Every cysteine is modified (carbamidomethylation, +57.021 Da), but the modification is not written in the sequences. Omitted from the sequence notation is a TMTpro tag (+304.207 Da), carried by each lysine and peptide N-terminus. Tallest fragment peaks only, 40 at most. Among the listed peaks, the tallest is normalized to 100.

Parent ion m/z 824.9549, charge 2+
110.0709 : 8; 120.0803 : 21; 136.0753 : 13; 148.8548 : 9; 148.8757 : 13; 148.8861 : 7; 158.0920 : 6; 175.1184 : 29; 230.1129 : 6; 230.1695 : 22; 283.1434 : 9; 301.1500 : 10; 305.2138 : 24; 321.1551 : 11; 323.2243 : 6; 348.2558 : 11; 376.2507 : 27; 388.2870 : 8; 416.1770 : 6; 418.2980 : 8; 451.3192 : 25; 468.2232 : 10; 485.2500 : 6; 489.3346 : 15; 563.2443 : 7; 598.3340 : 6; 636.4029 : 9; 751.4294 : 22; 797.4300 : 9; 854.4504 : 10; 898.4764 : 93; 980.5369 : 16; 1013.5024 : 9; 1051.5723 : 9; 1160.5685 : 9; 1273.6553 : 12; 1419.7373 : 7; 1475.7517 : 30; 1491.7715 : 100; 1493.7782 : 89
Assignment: AIFDTQAIFYR
Est. probability: 0.99
Elemental formula: C72[13C]7H118N16[15N]2O20
Theoretical neutral mass: 1647.8945 Da
Intensity explained: 52%
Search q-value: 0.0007
Protein: Calpain-6 (Capn6, O35646)
Species: Mus musculus
Cleavage: one end was not made by the enzyme
Residues the ladder does not order: F9-Y10
Assigned peaks: {"120.0803": "imm F", "136.0753": "imm Y", "158.0920": "y1-NH3", "175.1184": "y1", "230.1129": "int TQ", "301.1500": "int TQA", "305.2138": "cleaved tag", "321.1551": "y2-NH3", "348.2558": "a1", "376.2507": "b1", "416.1770": "int DTQA", "468.2232": "y3-NH3", "485.2500": "y3", "489.3346": "b2", "598.3340": "y4", "636.4029": "b3", "751.4294": "b4", "797.4300": "y6", "898.4764": "y7", "980.5369": "b6", "1013.5024": "y8", "1051.5723": "b7", "1160.5685": "y9", "1273.6553": "y10"}

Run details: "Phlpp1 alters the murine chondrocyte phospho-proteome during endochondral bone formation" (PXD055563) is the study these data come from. The sample originates from Mus musculus. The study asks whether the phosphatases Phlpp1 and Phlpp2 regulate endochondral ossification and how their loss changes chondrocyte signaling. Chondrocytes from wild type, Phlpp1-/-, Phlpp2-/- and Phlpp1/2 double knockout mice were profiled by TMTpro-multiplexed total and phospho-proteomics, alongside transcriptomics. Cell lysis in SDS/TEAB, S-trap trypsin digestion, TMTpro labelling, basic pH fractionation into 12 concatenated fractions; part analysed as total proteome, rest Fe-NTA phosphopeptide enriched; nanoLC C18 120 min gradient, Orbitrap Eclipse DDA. The sample: material: chondrocytes; extract: total protein (unenriched); fraction: 04. The peptides result from digestion with trypsin.